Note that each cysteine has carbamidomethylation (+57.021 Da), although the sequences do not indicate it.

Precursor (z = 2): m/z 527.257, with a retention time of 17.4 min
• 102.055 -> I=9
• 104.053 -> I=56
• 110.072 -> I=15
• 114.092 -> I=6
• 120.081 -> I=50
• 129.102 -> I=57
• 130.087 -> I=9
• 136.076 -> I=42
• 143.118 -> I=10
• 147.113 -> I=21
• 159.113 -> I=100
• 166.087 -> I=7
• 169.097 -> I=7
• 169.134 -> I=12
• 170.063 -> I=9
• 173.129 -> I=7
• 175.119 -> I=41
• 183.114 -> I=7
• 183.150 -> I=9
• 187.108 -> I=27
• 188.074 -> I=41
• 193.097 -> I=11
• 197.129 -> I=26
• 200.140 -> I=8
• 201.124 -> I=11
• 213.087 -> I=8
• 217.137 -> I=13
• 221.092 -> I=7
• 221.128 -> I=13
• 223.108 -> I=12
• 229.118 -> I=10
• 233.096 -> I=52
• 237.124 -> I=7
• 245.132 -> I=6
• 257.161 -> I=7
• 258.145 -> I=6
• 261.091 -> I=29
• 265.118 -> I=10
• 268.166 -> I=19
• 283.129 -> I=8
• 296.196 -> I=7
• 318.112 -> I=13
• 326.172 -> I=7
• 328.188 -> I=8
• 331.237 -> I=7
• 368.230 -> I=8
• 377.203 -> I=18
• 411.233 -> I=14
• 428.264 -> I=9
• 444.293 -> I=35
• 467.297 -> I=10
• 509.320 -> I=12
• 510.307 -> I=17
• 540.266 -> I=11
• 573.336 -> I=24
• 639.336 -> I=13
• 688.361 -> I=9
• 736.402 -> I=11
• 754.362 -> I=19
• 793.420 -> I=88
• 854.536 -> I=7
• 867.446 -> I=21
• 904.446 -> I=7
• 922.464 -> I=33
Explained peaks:
m/z 102.06: E immonium
m/z 104.05: M immonium
m/z 136.08: Y immonium
m/z 175.12: y1
m/z 233.10: a2
m/z 257.16: y2-NH3
m/z 261.09: b2
m/z 318.11: b3
m/z 444.29: y4
m/z 573.34: y5
m/z 736.40: y6
m/z 793.42: y7
m/z 904.45: y8-H2O
m/z 922.46: y8
ID: MEGYEGLVR - secure
PTMs: none | Cleavages seen: 6 of 8 | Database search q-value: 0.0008 | Protein: ATP-dependent 6-phosphofructokinase subunit beta (PFK2, P16862) | Residues: 233-241 | Species: Saccharomyces cerevisiae | Measured neutral mass: 1052.499 Da | Peptide ends: one end was not made by the enzyme

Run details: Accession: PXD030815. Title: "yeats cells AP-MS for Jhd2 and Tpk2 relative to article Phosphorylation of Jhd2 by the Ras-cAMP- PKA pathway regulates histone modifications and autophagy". Sample from Saccharomyces cerevisiae. Sample details: material: affinity-purified protein complexes from cell lysate; medium: YPD rich medium; time: grown to OD600 1.0; extract: anti-FLAG or IgG bead affinity purification, on-bead trypsin digest. Cleaved with trypsin. MS2 spectra: HCD, acquired on Q Exactive HF.